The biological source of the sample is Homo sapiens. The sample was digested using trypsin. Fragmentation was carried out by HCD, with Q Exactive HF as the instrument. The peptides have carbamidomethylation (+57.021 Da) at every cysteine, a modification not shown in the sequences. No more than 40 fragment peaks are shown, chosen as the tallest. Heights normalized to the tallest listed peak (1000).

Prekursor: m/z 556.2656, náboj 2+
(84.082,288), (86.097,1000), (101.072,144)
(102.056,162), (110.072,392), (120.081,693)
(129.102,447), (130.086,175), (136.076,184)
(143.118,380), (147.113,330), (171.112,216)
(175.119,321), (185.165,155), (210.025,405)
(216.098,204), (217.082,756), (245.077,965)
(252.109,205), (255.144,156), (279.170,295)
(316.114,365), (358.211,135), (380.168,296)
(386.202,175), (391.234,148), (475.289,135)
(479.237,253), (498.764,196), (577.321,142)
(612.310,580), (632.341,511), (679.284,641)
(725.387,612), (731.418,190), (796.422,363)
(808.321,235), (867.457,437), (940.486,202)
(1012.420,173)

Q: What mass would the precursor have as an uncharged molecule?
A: The value is 1110.517 Da, the product of (m/z − 1.00728) and 2.

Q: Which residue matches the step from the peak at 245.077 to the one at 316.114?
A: They sit 71.037 apart, and that matches alanine (A) (residue mass 71.037).

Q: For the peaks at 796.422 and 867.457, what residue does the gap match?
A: The spacing of 71.035 matches alanine (A), whose residue mass is 71.037.

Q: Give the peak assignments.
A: 84.082 Imm-K-NH3 | 86.097 Imm-L/I | 101.072 Imm-Q | 102.056 Imm-E | 129.102 y1-H2O | 130.086 y1-NH3 | 136.076 Imm-Y | 147.113 y1 | 217.082 a2 | 245.077 b2 | 316.114 b3 | 475.289 y4 | 725.387 y6 | 796.422 y7 | 867.457 y8

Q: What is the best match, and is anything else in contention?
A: DEAASYIQSK - firm

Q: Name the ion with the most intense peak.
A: m/z 86.097 corresponds to Imm-L/I, i.e. the immonium ion of leucine or isoleucine.

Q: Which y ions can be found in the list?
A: y1, y4, y6, y7 and y8.

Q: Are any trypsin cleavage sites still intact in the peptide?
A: No.